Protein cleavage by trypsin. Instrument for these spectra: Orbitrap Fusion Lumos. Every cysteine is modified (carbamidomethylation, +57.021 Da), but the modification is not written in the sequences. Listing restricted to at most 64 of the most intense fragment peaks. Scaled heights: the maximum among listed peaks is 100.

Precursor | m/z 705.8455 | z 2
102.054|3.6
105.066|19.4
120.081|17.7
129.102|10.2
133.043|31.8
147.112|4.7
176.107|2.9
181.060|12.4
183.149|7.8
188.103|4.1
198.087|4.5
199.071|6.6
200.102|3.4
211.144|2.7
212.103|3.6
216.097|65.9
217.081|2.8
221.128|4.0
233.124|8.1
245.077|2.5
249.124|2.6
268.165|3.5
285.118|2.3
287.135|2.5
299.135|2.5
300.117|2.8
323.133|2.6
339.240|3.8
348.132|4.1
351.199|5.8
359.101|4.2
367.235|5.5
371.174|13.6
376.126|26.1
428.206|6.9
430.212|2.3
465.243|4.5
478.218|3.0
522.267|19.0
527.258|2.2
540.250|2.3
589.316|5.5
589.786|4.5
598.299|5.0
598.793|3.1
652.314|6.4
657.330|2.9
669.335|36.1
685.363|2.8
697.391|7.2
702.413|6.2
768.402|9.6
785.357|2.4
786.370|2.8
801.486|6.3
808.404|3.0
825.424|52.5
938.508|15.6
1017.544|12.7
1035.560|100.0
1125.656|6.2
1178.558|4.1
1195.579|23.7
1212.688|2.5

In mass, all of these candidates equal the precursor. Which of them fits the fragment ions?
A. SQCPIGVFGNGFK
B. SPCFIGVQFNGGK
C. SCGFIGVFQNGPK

A; SQCPIGVFGNGFK.

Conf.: 0.99
Peaks accounted for: 120.081 = immonium F | 129.102 = y1-H2O | 133.043 = immonium C(cam) | 147.112 = y1 | 183.149 = internal PI-CO | 188.103 = a2 | 198.087 = b2-H2O | 199.071 = b2-NH3 | 211.144 = internal PI | 216.097 = b2 | 268.165 = internal PIG | 348.132 = a3 | 351.199 = y3 | 359.101 = b3-NH3 | 367.235 = internal PIGV | 371.174 = internal CPI | 376.126 = b3 | 465.243 = y4 | 522.267 = y5 | 589.786 = y11-NH3^2+ | 598.299 = y11^2+ | 652.314 = y6-NH3 | 669.335 = y6 | 768.402 = y7 | 808.404 = y8-NH3 | 825.424 = y8 | 938.508 = y9 | 1035.560 = y10 | 1178.558 = y11-NH3 | 1195.579 = y11